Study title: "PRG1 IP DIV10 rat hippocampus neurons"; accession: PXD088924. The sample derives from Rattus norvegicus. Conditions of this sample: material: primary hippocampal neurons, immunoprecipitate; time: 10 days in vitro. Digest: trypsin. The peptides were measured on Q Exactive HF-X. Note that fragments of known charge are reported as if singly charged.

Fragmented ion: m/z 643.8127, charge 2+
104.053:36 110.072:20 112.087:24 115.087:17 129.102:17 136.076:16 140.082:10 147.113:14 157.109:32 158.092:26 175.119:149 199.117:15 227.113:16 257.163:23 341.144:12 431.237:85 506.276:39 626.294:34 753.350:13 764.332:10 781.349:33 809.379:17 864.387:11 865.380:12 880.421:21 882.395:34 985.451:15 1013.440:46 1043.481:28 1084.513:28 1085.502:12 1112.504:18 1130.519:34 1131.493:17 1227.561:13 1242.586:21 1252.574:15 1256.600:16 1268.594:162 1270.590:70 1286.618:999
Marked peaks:
175.119: y1 +R
506.276: y4 +TMV
809.379: y7 +SSE
880.421: y8 +A
1043.481: y9 +Y
1130.519: y10 +S
781.349: b7
882.395: b8 +T
1013.440: b9 +M
1112.504: b10 +V
157.109: y1-H2O
158.092: y1-NH3
257.163: y2-NH3
227.113: b2-NH3
864.387: b8-H2O
753.350: a7
1084.513: a10
1286.618: prec
104.053: immonium M
112.087: immonium R-NH3
136.076: immonium Y
Match: RSYASSETMVR, secure
PTMs: none | Formula: C52H87N17O19S | Precursor error: +1.8 ppm | Share of listed intensity explained: 74% | Bond coverage: 8 of 10 | Protein: Glial fibrillary acidic protein (Gfap, P47819) | Precursor neutral mass: 1285.611 Da | Order not shown by the fragments: S5-E7